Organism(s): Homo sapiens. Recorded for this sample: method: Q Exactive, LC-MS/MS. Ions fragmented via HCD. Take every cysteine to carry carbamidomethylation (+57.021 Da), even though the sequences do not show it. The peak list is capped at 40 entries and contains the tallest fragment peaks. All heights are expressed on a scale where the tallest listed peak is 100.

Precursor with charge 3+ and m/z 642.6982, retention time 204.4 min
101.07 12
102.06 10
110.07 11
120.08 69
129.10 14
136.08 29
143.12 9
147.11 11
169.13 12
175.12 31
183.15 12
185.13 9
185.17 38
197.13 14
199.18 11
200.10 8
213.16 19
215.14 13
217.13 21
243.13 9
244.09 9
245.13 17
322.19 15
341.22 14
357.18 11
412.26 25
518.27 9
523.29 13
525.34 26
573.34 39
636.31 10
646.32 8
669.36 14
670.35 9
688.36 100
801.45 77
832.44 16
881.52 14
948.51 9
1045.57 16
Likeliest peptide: LVQAIIENPFLN(+0.98)GEVIR
Confidence in the match: 99%
Could also be: none
Elemental formula: C88H144N22O26 | Calculated mass: 1925.0622 Da | Error: +5.5 ppm | Bonds covered: 10 of 16 | Protein: 3-hydroxyacyl-CoA dehydrogenase type-2 (HSD17B10, Q99714) | Observed mass: 1925.073 Da
Fragment ions: Q immonium at 101.07 | E immonium at 102.06 | F immonium at 120.08 | y(1) at 175.12 | internal AI at 185.13 | a(2) at 185.17 | internal QA at 200.10 | b(2) at 213.16 | internal IE-CO at 215.14 | internal PF-CO at 217.13 | internal IE at 243.13 | internal EN at 244.09 | internal PF at 245.13 | b(3) at 341.22 | internal IEN at 357.18 | b(4) at 412.26 | y(9)^2 at 523.29 | b(5) at 525.34 | y(5) at 573.34 | y(11)-NH3^2 at 636.31 | y(6)-H2O at 670.35 | y(6) at 688.36 | y(7) at 801.45 | b(8) at 881.52 | y(8) at 948.51 | y(9) at 1045.57